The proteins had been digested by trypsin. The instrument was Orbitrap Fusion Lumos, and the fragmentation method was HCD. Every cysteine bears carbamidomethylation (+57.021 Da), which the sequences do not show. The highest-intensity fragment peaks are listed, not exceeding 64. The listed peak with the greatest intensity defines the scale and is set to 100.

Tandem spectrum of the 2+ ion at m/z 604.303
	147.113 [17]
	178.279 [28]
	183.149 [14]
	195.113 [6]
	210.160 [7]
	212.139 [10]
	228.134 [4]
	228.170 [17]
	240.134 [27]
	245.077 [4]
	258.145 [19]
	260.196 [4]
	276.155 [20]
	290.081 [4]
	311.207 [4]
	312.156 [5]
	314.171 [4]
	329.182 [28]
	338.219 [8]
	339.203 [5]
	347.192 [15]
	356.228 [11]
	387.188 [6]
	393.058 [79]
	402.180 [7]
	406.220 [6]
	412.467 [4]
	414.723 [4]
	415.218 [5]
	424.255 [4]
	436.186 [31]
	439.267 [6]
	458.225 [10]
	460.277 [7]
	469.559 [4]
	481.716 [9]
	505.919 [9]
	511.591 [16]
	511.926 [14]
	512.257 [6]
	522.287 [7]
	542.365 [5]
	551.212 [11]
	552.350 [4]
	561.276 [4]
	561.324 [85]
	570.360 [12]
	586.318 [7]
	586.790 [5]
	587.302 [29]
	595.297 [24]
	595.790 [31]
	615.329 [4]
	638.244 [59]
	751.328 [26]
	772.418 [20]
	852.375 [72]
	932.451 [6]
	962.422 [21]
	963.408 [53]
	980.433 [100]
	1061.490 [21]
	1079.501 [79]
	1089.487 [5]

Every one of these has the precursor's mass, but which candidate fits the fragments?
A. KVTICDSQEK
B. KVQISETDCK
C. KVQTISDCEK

C, namely KVQTISDCEK.

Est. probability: 0.99
Ion assignments: y1 147.113; b2-18 210.160; internal VQ 228.134; b2 228.170; y2-18 258.145; y2 276.155; internal CE 290.081; internal VQT 329.182; b3-18 338.219; b3-17 339.203; b3 356.228; y3 436.186; b4-18 439.267; y8-18^2 481.716; a5 542.365; y4 551.212; b5-18 552.350; b5 570.360; parent-18^2 595.297; parent-17^2 595.790; y5 638.244; y6 751.328; b7 772.418; y7 852.375; b8 932.451; y8-18 962.422; y8-17 963.408; y8 980.433; b9 1061.490; y9 1079.501